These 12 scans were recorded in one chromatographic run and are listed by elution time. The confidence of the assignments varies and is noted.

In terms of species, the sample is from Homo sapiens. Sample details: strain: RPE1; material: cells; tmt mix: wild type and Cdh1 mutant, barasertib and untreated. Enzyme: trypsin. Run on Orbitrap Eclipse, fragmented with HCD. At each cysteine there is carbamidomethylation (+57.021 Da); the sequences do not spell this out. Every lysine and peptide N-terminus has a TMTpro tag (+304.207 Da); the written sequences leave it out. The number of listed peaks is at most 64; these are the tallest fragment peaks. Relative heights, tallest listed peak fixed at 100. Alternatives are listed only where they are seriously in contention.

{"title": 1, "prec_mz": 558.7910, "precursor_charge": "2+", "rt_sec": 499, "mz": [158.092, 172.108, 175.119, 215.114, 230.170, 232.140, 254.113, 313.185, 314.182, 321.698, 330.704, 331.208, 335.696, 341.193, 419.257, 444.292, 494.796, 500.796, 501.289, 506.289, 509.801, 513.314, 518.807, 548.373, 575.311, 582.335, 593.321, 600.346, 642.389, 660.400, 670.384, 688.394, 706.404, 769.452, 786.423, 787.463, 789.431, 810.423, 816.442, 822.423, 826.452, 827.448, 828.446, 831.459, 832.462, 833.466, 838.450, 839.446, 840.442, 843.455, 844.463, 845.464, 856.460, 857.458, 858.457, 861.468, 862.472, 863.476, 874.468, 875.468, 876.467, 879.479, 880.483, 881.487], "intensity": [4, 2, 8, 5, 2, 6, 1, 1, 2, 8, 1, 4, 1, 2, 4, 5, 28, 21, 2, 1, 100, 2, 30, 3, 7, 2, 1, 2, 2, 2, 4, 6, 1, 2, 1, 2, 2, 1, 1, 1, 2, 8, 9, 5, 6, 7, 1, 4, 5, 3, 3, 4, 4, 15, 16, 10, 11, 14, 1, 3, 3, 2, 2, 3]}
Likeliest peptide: NSS[+79.9663]IVGR (0.98)
Intensity explained: 37% | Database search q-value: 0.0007 | Observed mass: 1115.567 Da | Order not shown by the fragments: none
What each peak is:
mz,ion
175.119,y1
232.140,y2
331.208,y3
444.292,y4
419.257,b1
506.289,b2
158.092,y1-NH3
215.114,y2-NH3
314.182,y3-NH3
513.314,y5-H3PO4
600.346,y6-H3PO4
575.311,b3-H3PO4
688.394,b4-H3PO4
787.463,b5-H3PO4
509.801,precursor-H3PO4²⁺

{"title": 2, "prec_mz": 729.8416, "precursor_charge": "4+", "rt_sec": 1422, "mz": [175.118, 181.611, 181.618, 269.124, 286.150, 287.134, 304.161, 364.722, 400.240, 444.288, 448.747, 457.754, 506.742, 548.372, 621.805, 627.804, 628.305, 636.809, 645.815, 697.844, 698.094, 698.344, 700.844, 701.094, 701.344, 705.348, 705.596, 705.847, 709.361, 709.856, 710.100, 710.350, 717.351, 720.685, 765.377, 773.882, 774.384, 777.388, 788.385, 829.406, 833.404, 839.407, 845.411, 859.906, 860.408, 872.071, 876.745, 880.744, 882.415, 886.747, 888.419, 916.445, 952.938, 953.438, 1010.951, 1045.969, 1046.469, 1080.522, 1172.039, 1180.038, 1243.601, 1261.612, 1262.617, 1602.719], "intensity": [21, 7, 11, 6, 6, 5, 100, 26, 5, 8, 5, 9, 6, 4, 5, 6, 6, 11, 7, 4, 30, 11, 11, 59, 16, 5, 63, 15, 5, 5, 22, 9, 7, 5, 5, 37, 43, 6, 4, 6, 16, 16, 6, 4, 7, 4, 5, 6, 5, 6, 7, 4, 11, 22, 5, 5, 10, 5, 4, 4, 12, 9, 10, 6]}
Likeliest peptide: RPST[+79.9663]ADGEGDERPFTQAGLGADER (0.60) or RPS[+79.9663]TADGEGDERPFTQAGLGADER (0.40)
Positional isomers that this scan does not fully resolve.
Observed mass: 2915.337 Da
What each peak is (best match):
mz,ion
175.118,y1
304.161,y2
717.351,y7
788.385,y8
916.445,y9
1261.612,y12
709.361,y13²⁺
773.882,y14²⁺
859.906,y16²⁺
952.938,y18²⁺
1045.969,y20²⁺
506.742,b6²⁺
286.150,y2-H2O
287.134,y2-NH3
1243.601,y12-H2O
700.844,y13-NH3²⁺
364.722,b4-H3PO4²⁺
400.240,b5-H3PO4²⁺
457.754,b6-H3PO4²⁺
636.809,b10-H3PO4²⁺
705.348,precursor-H3PO4⁴⁺
701.344,y13-NH3²⁺+i
774.384,y14²⁺+i
860.408,y16²⁺+i
953.438,y18²⁺+i
1046.469,y20²⁺+i
1262.617,y12+i

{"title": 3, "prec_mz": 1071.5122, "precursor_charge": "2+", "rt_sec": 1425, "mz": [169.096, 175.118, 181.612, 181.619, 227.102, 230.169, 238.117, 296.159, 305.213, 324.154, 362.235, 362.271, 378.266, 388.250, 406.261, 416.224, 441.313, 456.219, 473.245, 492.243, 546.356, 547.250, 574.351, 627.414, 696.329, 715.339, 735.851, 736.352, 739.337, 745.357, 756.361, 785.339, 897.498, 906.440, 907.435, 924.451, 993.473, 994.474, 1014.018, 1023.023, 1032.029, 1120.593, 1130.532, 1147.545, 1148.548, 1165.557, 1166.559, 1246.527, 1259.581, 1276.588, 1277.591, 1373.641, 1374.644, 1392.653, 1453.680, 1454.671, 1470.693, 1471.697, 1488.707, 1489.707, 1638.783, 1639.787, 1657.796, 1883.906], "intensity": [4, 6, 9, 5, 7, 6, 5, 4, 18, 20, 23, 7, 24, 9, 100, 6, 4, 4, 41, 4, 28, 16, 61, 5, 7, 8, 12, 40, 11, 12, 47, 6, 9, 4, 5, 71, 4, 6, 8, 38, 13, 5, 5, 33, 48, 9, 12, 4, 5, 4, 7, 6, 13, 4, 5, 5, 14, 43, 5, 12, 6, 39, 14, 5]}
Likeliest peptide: TPAPPEPGS[+79.9663]PAPGEGPSGR (0.99)
Intensity explained: 54% | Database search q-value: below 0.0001 | Observed mass: 2141.010 Da | Order not shown by the fragments: P2-A3, P4-E6, P7-S9, P10-A11, P12-E14, P16-G18
What each peak is:
mz,ion
175.118,y1
416.224,y4
473.245,y5
756.361,y8
924.451,y10
406.261,b1
574.351,b3
897.498,b6
456.219,y5-NH3
739.337,y8-NH3
906.440,y10-H2O
993.473,y11-H3PO4
1147.545,y13-H3PO4
1276.588,y14-H3PO4
1373.641,y15-H3PO4
1470.693,y16-H3PO4
735.851,y16-H3PO4²⁺
1638.783,y18-H3PO4
1120.593,b9-H3PO4
378.266,a1
546.356,a3
169.096,int. PA
227.102,int. PE
324.154,int. PPE
492.243,int. PAPPE
305.213,cleaved tag

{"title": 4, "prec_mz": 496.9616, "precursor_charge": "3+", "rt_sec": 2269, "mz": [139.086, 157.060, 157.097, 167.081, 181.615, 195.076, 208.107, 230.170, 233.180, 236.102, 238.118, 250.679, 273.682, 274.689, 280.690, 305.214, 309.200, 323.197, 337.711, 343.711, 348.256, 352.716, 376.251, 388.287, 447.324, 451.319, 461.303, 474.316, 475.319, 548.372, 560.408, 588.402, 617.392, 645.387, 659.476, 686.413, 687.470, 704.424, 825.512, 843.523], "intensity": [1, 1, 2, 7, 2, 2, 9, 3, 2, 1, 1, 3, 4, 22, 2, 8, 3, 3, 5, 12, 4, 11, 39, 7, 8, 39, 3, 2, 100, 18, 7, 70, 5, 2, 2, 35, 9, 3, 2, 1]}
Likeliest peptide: AVIVSS[+79.9663]PK (0.95)
Intensity explained: 76% | Observed mass: 1487.863 Da | Order not shown by the fragments: S5-S6
What each peak is:
mz,ion
451.319,y1
548.372,y2
274.689,y2²⁺
376.251,b1
475.319,b2
588.402,b3
687.470,b4
617.392,y3-H3PO4
309.200,y3-H3PO4²⁺
704.424,y4-H3PO4
352.716,y4-H3PO4²⁺
843.523,b6-H3PO4
348.256,a1
447.324,a2
560.408,a3
659.476,a4
305.214,cleaved tag

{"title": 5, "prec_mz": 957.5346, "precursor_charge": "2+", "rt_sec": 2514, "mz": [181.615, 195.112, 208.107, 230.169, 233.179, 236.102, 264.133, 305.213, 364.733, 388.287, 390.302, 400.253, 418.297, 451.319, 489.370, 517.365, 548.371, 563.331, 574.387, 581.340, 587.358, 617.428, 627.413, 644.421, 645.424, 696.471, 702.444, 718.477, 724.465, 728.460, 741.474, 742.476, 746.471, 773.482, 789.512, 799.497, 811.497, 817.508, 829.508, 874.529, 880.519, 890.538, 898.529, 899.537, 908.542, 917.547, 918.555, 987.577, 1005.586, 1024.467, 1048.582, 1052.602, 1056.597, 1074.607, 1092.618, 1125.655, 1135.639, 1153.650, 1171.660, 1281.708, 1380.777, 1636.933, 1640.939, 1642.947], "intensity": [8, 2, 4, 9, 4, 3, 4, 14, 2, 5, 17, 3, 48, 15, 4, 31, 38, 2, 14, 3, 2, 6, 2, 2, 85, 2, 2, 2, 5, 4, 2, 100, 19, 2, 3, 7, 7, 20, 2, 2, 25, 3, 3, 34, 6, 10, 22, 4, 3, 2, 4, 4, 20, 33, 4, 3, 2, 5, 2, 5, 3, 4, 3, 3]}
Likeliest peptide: LVGATATSS[+79.9663]PPPK (0.90) or LVGATATS[+79.9663]SPPPK (0.10)
Positional isomers that this scan does not fully resolve.
Intensity explained: 72% | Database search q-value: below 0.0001 | Observed mass: 1913.055 Da | Order not shown by the fragments: none
What each peak is (best match):
mz,ion
451.319,y1
548.371,y2
742.476,y4
418.297,b1
517.365,b2
574.387,b3
645.424,b4
746.471,b5
817.508,b6
918.555,b7
1005.586,b8
724.465,y4-H2O
811.497,y5-H3PO4
898.529,y6-H3PO4
627.413,b4-H2O
728.460,b5-H2O
799.497,b6-H2O
987.577,b8-H2O
1074.607,b9-H3PO4
1171.660,b10-H3PO4
390.302,a1
489.370,a2
617.428,a4
718.477,a5
789.512,a6
908.542,precursor-H3PO4²⁺
195.112,int. PP
305.213,cleaved tag

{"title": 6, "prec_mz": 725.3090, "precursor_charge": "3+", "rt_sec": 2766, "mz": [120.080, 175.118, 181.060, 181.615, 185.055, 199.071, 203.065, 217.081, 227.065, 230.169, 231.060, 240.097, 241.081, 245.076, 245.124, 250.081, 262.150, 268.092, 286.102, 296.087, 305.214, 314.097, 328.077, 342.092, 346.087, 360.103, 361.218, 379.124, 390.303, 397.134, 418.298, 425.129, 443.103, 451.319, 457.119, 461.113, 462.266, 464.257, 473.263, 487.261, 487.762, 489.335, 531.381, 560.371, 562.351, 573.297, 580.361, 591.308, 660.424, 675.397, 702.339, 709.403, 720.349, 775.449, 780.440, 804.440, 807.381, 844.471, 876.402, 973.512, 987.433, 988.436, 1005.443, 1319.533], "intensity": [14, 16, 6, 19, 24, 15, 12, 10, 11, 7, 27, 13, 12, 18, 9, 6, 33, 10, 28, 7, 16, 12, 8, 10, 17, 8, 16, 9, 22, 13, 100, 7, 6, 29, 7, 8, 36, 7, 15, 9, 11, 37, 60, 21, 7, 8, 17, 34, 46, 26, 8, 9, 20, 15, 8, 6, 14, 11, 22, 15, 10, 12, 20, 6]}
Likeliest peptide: LLEDS[+79.9663]EES[+79.9663]SEETVSR (0.95)
Intensity explained: 53% | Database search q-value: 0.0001 | Observed mass: 2172.905 Da | Order not shown by the fragments: S5-S8
What each peak is:
mz,ion
175.118,y1
262.150,y2
361.218,y3
462.266,y4
591.308,y5
720.349,y6
807.381,y7
418.298,b1
531.381,b2
660.424,b3
775.449,b4
245.124,y2-NH3
573.297,y5-H2O
702.339,y6-H2O
876.402,y8-H3PO4
1005.443,y9-H3PO4
844.471,b5-H3PO4
973.512,b6-H3PO4
390.303,a1
199.071,int. SE-H2O
217.081,int. SE
227.065,int. ED-H2O
245.076,int. ED
305.214,cleaved tag

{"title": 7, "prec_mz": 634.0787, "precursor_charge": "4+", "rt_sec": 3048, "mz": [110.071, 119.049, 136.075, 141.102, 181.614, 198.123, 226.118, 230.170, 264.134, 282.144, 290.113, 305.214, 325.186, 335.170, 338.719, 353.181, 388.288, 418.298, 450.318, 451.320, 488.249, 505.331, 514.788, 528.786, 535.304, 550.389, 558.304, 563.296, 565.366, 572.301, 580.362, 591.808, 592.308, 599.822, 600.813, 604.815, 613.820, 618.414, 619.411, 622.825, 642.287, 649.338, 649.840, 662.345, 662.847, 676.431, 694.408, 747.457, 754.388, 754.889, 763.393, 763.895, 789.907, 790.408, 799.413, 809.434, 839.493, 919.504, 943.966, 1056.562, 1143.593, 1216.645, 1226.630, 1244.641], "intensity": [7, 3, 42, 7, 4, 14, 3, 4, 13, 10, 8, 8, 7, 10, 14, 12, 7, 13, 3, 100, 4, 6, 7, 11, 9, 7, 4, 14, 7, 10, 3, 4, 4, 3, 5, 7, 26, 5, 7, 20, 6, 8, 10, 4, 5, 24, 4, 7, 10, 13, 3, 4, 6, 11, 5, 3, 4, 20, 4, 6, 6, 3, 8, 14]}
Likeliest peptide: LSLEGDHSTPPSAYGS[+79.9663]VK (0.99)
Intensity explained: 74% | Observed mass: 2532.286 Da | Order not shown by the fragments: G5-D6, P10-S12, A13-S16
What each peak is:
mz,ion
451.320,y1
550.389,y2
418.298,b1
505.331,b2
618.414,b3
747.457,b4
919.504,b6
1056.562,b7
528.786,b7²⁺
1143.593,b8
572.301,b8²⁺
1244.641,b9
622.825,b9²⁺
763.393,b12²⁺
619.411,y3-H3PO4
676.431,y4-H3PO4
338.719,y4-H3PO4²⁺
839.493,y5-H3PO4
563.296,b8-H2O²⁺
1226.630,b9-H2O
613.820,b9-H2O²⁺
662.345,b10-H2O²⁺
754.388,b12-H2O²⁺
789.907,b13-H2O²⁺
1216.645,a9
264.134,int. PPS-H2O
282.144,int. PPS
353.181,int. PPSA
110.071,immonium H
136.075,immonium Y
305.214,cleaved tag
662.847,b10-H2O²⁺+i
754.889,b12-H2O²⁺+i
763.895,b12²⁺+i
790.408,b13-H2O²⁺+i

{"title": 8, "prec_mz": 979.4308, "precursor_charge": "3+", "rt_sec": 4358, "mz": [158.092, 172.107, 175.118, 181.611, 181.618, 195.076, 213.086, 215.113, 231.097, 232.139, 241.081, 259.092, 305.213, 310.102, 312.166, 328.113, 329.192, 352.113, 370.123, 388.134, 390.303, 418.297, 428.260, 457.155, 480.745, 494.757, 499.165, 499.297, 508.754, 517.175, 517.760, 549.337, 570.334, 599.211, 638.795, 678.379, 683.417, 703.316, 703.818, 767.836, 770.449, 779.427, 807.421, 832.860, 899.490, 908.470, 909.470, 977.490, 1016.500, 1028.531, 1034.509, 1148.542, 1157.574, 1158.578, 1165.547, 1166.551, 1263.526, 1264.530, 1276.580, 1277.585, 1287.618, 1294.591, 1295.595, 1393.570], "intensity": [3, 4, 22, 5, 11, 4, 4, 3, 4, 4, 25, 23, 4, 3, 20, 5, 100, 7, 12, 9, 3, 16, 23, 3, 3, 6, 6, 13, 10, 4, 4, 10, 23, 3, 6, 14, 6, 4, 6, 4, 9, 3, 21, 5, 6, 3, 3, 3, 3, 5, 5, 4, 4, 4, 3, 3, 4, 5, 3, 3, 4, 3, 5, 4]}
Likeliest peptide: IMEETS[+79.9663]GMEEEEEEESIAAVPGR (0.95)
Intensity explained: 77% | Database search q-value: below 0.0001 | Observed mass: 2935.271 Da | Order not shown by the fragments: S6-M8
What each peak is:
mz,ion
175.118,y1
232.139,y2
329.192,y3
428.260,y4
499.297,y5
570.334,y6
683.417,y7
770.449,y8
899.490,y9
1028.531,y10
1157.574,y11
418.297,b1
549.337,b2
678.379,b3
807.421,b4
908.470,b5
1263.526,b8
158.092,y1-NH3
215.113,y2-NH3
312.166,y3-NH3
977.490,b6-H3PO4
1034.509,b7-H3PO4
1165.547,b8-H3PO4
1294.591,b9-H3PO4
390.303,a1
779.427,a4
213.086,int. ET-H2O
231.097,int. ET
241.081,int. EE-H2O
259.092,int. EE
370.123,int. EEE-H2O
388.134,int. EEE
517.175,int. EEEE
305.213,cleaved tag
909.470,b5+i
1158.578,y11+i
1166.551,b8-H3PO4+i
1264.530,b8+i

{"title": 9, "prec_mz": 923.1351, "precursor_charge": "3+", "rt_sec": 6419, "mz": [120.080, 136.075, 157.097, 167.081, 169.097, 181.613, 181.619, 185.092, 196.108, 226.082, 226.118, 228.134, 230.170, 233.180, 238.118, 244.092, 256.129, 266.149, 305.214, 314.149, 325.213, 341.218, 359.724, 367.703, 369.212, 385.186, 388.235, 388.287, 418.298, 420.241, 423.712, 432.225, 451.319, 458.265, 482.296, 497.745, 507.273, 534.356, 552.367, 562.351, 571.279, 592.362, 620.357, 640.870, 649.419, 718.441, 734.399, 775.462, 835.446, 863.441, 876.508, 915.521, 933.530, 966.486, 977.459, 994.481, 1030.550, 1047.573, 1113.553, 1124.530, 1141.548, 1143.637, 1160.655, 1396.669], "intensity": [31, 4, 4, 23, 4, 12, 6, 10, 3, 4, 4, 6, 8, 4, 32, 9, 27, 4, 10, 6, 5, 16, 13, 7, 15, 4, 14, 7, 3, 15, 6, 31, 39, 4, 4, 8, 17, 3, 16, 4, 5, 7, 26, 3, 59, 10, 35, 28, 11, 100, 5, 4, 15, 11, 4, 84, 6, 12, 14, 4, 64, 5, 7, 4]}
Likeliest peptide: DSLNEMFPSAILNGTGS[+79.9663]PTK (0.99)
Intensity explained: 84% | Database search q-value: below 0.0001 | Observed mass: 2766.383 Da | Order not shown by the fragments: P8-A10, I11-S17
What each peak is:
mz,ion
451.319,y1
552.367,y2
649.419,y3
325.213,y3²⁺
420.241,b1
507.273,b2
620.357,b3
734.399,b4
863.441,b5
994.481,b6
1141.548,b7
1396.669,b10
534.356,y2-H2O
718.441,y4-H3PO4
359.724,y4-H3PO4²⁺
775.462,y5-H3PO4
388.235,y5-H3PO4²⁺
876.508,y6-H3PO4
933.530,y7-H3PO4
1047.573,y8-H3PO4
1160.655,y9-H3PO4
977.459,b6-NH3
1124.530,b7-NH3
592.362,a3
835.446,a5
966.486,a6
1113.553,a7
157.097,int. PS-CO
167.081,int. PS-H2O
185.092,int. PS
226.082,int. NE-H2O
228.134,int. LN
238.118,int. PSA-H2O
244.092,int. NE
256.129,int. PSA
341.218,int. ILN
369.212,int. PSAI
482.296,int. PSAIL
120.080,immonium F
305.214,cleaved tag

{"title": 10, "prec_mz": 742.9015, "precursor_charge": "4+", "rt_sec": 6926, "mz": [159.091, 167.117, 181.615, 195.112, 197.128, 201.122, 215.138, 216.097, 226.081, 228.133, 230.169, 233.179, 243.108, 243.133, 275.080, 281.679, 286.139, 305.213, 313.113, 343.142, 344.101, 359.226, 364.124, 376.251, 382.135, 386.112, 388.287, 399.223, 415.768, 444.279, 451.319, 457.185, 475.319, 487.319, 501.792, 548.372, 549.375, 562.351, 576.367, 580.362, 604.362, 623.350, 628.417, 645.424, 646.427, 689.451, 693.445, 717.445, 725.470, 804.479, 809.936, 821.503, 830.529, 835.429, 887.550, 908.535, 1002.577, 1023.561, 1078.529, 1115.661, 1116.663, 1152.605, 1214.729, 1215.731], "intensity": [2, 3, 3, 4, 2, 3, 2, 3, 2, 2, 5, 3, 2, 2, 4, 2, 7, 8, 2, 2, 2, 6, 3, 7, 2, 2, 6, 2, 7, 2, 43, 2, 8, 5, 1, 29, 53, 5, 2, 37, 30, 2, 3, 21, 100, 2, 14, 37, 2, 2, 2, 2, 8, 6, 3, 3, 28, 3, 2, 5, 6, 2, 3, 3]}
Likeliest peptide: AVELLGDIVQNCSLEDSQIEK (0.99)
Intensity explained: 50% | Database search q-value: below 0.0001 | Observed mass: 2967.577 Da | Order not shown by the fragments: Q10-L14
What each peak is:
mz,ion
451.319,y1
580.362,y2
693.445,y3
821.503,y4
908.535,y5
1023.561,y6
1152.605,y7
376.251,b1
475.319,b2
604.362,b3
717.445,b4
830.529,b5
887.550,b6
1002.577,b7
1115.661,b8
1214.729,b9
562.351,y2-H2O
281.679,y2-H2O²⁺
804.479,y4-NH3
576.367,a3
689.451,a4
201.122,int. SL
215.138,int. EL-CO
216.097,int. SQ
228.133,int. VQ
243.108,int. QN
243.133,int. EL
275.080,int. NC
286.139,int. LGD
399.223,int. LLGD
305.213,cleaved tag
1116.663,b8+i
1215.731,b9+i

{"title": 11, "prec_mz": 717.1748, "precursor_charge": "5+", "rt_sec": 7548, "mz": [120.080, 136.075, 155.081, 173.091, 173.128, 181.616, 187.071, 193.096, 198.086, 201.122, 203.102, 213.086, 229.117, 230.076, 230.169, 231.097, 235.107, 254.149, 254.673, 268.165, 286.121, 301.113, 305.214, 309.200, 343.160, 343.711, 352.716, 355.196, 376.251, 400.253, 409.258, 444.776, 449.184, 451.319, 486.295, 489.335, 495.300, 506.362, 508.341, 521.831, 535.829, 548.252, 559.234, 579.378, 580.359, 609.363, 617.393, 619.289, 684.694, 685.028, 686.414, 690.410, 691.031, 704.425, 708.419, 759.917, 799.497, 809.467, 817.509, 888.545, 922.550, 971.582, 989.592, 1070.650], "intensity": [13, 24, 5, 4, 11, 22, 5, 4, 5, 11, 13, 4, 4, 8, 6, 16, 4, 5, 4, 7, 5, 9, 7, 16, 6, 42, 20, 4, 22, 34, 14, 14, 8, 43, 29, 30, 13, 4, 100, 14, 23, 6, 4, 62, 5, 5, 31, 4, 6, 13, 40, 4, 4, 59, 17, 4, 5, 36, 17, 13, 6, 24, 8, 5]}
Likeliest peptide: ALQSLATVFSSSGYQGETDLNDAITEAGK (0.90)
Intensity explained: 66% | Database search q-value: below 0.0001 | Observed mass: 3580.838 Da | Order not shown by the fragments: V8-A23
What each peak is:
mz,ion
451.319,y1
508.341,y2
254.673,y2²⁺
579.378,y3
708.419,y4
809.467,y5
922.550,y6
376.251,b1
489.335,b2
617.393,b3
704.425,b4
817.509,b5
888.545,b6
989.592,b7
690.410,y4-H2O
686.414,b4-H2O
799.497,b5-H2O
971.582,b7-H2O
1070.650,b8-H2O
155.081,int. AT-H2O
173.091,int. AT
173.128,int. SL-CO
187.071,int. GE
201.122,int. SL
203.102,int. ET-CO
213.086,int. ET-H2O
229.117,int. DL
230.076,int. ND
231.097,int. ET
235.107,int. FS
301.113,int. NDA
343.160,int. DLN
120.080,immonium F
136.075,immonium Y
305.214,cleaved tag

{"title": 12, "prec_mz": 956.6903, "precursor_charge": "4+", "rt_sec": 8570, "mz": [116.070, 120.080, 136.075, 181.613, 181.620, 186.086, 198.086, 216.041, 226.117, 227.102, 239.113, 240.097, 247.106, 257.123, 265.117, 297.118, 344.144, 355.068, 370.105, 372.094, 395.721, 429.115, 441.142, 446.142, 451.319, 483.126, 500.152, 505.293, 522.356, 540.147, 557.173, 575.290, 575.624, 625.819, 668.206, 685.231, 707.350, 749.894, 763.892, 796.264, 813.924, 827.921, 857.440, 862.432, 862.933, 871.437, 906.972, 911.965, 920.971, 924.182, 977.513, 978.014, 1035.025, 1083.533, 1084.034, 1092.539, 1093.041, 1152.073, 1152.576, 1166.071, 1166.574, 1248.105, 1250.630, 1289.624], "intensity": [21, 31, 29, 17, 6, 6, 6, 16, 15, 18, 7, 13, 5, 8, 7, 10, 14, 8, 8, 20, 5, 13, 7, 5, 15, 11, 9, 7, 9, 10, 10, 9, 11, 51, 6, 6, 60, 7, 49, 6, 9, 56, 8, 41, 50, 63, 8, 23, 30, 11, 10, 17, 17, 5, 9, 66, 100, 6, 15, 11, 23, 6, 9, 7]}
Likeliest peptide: AEERPTFDYLQSVLDDFYTATEGQY[+79.9663]QQQP (0.45) or AEERPTFDYLQSVLDDFY[+79.9663]TATEGQYQQQP (0.40)
Positional isomers that this scan does not fully resolve.
Observed mass: 3822.732 Da
What each peak is (best match):
mz,ion
116.070,y1
505.293,b2
395.721,b4²⁺
1250.630,b8
625.819,b8²⁺
707.350,b9²⁺
763.892,b10²⁺
827.921,b11²⁺
871.437,b12²⁺
920.971,b13²⁺
977.513,b14²⁺
1035.025,b15²⁺
1092.539,b16²⁺
1166.071,b17²⁺
226.117,y2-H2O
227.102,y2-NH3
862.432,b12-H2O²⁺
911.965,b13-H2O²⁺
1083.533,b16-H2O²⁺
1084.034,b16-NH3²⁺
1289.624,b19-NH3²⁺
186.086,int. GQ
247.106,int. YT-H2O
257.123,int. QQ
265.117,int. YT
344.144,int. LDD
372.094,int. QY[+79.9663]
429.115,int. GQY[+79.9663]
500.152,int. QY[+79.9663]Q
557.173,int. GQY[+79.9663]Q
120.080,immonium F
136.075,immonium Y
216.041,immonium Y(ph)
862.933,b12-H2O²⁺+i
978.014,b14²⁺+i
1093.041,b16²⁺+i
1166.574,b17²⁺+i